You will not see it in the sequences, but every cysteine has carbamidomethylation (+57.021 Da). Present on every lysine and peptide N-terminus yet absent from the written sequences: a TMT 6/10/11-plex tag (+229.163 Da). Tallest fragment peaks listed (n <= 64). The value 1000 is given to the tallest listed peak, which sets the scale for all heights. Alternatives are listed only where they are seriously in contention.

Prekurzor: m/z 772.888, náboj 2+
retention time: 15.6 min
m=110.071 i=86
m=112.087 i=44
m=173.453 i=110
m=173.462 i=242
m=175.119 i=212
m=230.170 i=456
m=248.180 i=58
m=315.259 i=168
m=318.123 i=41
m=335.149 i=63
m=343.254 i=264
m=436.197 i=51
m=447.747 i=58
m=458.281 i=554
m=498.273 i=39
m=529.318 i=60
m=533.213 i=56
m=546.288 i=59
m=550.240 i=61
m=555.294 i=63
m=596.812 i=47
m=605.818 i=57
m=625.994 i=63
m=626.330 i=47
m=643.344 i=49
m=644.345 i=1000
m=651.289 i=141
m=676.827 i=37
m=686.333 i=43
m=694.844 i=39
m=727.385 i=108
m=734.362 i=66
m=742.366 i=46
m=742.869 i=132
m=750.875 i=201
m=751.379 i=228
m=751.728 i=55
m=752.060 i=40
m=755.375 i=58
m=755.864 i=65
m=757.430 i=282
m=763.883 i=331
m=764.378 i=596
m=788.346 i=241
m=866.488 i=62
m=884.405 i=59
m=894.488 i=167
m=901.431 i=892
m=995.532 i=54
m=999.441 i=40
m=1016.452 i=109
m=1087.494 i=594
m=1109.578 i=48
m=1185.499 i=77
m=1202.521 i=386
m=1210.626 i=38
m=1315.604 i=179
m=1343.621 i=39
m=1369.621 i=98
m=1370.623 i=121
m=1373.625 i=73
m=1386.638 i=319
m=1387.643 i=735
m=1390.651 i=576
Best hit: LDADIHTNTCR 99%
PTMs: only the fixed ones
Elemental formula: C60[13C]4H106N19[15N]O22S
Share of listed intensity explained: 67%
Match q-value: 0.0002
Species: Homo sapiens
Neutral mass: 1543.761 Da
Explained peaks:
b(4)+ 644.345
y(7)+ 901.431
prec-NH3++ 764.378
y(9)+ 1087.494
b(2)+ 458.281
whole tag 230.170
y(10)+ 1202.521
prec-H2O++ 763.883
b(5)+ 757.430
b(1)+ 343.254
y(6)+ 788.346
y(1)+ 175.119
a(1)+ 315.259
b(6)+ 894.488
y(5)+ 651.289
y(8)+ 1016.452
immonium H 110.071
y(10)-NH3+ 1185.499
b(8)++ 555.294
y(2)+ 335.149
a(6)+ 866.488
y(4)+ 550.240
b(3)+ 529.318
b(8)-H2O++ 546.288
y(7)-NH3+ 884.405
b(6)++ 447.747
b(9)++ 605.818
y(4)-NH3+ 533.213
b(7)+ 995.532
y(3)+ 436.197
b(8)+ 1109.578
b(4)-H2O+ 626.330
b(9)-H2O++ 596.812
immonium R-NH3 112.087
y(2)-NH3+ 318.123
b(7)++ 498.273
b(9)+ 1210.626
b(10)-H2O++ 676.827

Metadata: This sample is of Homo sapiens origin. Cleaved with trypsin. Measured on Orbitrap Fusion (HCD).